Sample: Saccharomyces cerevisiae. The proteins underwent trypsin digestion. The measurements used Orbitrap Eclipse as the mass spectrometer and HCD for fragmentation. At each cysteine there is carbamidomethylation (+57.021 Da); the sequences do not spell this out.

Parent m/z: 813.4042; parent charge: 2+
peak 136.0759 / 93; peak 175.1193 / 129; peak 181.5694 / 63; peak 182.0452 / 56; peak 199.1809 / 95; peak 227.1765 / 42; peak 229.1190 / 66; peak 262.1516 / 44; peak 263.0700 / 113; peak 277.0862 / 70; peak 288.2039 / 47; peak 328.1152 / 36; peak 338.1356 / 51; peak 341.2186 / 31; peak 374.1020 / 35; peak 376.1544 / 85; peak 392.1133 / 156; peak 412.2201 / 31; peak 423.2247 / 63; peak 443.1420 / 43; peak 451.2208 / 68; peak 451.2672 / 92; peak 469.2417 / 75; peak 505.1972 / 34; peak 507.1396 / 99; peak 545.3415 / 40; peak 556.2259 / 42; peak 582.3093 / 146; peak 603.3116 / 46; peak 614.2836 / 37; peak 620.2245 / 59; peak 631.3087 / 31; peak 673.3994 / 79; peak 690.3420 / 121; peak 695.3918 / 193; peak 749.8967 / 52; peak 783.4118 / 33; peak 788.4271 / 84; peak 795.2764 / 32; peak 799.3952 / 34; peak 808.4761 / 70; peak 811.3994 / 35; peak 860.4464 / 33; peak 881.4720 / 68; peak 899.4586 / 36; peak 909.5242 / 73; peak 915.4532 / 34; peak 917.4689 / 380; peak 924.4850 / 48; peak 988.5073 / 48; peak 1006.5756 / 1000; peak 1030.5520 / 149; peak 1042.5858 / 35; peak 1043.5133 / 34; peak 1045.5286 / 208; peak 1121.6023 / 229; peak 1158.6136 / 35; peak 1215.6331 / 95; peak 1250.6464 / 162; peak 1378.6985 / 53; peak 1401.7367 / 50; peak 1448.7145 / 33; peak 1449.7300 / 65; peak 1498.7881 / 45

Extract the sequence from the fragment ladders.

For the precursor at m/z 813.4042 in charge state 2+, the neutral mass is 1624.794 Da.

y series, C-terminal residue first, counted from water plus a proton (19.018):
y1 175.1193: +156.1015 = R
y2 288.2039: +113.0846 = L/I
y3 451.2672: +163.0633 = Y
y4 582.3093: +131.0421 = M
y5 695.3918: +113.0825 = L/I
y6 808.4761: +113.0843 = L/I
y7 909.5242: +101.0481 = T
y8 1006.5756: +97.0514 = P
y9 1121.6023: +115.0267 = D
y10 1250.6464: +129.0441 = E
Remaining mass between the last y ion and MH+: 375.15 = an unresolved gap

b series (read from the N-terminus; start 1.007, a proton):
b2 229.1190: +228.1117 = a mass that would fit D + L/I, or E + V, or M + P
b3 376.1544: +147.0354 = M(+15.99)
b4 505.1972: +129.0428 = E
b5 620.2245: +115.0273 = D

Reading, N- to C-terminus: [gap 228.1117]M[Oxidation]EDPTLLMYLR (unresolved stretches are given as masses). L = Leu or Ile.

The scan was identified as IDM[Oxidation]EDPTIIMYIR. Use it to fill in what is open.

ID weighs 228.111, for the gap of 228.1117.
The peptide's calculated mass is 1624.784 Da.

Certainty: 99%
Peak annotations: Imm-Y (136.08), y1 (175.12), internal II-CO (199.18), internal II (227.18), b2 (229.12), internal DM[Oxidation] (263.07), internal M[Oxidation]E (277.09), y2 (288.20), internal DM[Oxidation]E-H2O (374.10), b3 (376.15), internal DM[Oxidation]E (392.11), y3 (451.27), b4 (505.20), internal DM[Oxidation]ED (507.14), b5-CH4SO (556.23), y4 (582.31), b5 (620.22), y11-H2O++ (690.34), y5 (695.39), y6 (808.48), y7 (909.52), y8 (1006.58), y9 (1121.60), y10 (1250.65), y12-CH4SO (1448.71)